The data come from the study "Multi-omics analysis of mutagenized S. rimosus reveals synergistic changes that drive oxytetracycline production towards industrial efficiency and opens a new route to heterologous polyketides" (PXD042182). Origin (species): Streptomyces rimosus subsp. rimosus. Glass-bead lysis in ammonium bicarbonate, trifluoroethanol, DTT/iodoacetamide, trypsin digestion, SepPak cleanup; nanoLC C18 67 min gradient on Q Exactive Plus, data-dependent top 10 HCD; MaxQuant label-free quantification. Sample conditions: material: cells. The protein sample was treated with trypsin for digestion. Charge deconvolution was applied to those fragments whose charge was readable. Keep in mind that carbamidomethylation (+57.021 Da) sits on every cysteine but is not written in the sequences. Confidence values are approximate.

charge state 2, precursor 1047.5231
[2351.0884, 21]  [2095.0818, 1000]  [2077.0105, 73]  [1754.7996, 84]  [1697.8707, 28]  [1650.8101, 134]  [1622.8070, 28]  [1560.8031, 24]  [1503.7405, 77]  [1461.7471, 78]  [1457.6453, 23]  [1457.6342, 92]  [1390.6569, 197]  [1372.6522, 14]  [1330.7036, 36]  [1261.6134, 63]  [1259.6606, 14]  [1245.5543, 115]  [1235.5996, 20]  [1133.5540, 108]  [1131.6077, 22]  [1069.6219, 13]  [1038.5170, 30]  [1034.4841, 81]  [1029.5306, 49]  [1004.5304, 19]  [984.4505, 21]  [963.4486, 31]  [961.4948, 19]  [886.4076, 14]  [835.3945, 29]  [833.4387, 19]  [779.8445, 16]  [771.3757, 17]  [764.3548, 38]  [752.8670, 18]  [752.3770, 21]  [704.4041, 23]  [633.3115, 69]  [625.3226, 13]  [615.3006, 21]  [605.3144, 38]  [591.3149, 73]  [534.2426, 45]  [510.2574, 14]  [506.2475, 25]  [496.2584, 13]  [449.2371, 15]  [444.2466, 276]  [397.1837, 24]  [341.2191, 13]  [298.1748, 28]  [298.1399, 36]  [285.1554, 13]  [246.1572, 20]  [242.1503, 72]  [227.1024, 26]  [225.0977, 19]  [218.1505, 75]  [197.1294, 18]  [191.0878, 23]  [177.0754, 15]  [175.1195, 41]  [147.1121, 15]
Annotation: 147.1121 = y1, 218.1505 = y2, 444.2466 = y4, 591.3149 = y5, 704.4041 = y6, 833.4387 = y7, 961.4948 = y8, 1131.6077 = y10, 1259.6606 = y11, 1330.7036 = y12, 1461.7471 = y13, 1560.8031 = y14, 1697.8707 = y15, 225.0977 = b2, 397.1837 = b4, 534.2426 = b5, 633.3115 = b6, 764.3548 = b7, 835.3945 = b8, 963.4486 = b9, 1034.4841 = b10, 1133.5540 = b11, 1261.6134 = b12, 1390.6569 = b13, 1503.7405 = b14, 752.3770 = b14^2, 1650.8101 = b15, 615.3006 = b6-18, 1372.6522 = b13-18, 506.2475 = a5, 605.3144 = a6, 1622.8070 = a15, 1038.5170 = p-18^2, 227.1024 = internal PE, 298.1399 = internal PEA
Interpretation: HSTAHVMAQAVQELFPEAK
Conf.: firm, 99%
Modifications: none
Molecular formula: C92H144N26O28S
Explained intensity: 49%
Protein: Threonine--tRNA ligase (thrS1, A0ABY3ZA50)
Measured neutral mass: 2093.032 Da
Order taken from the database: H1-S2, T3-A4, P16-E17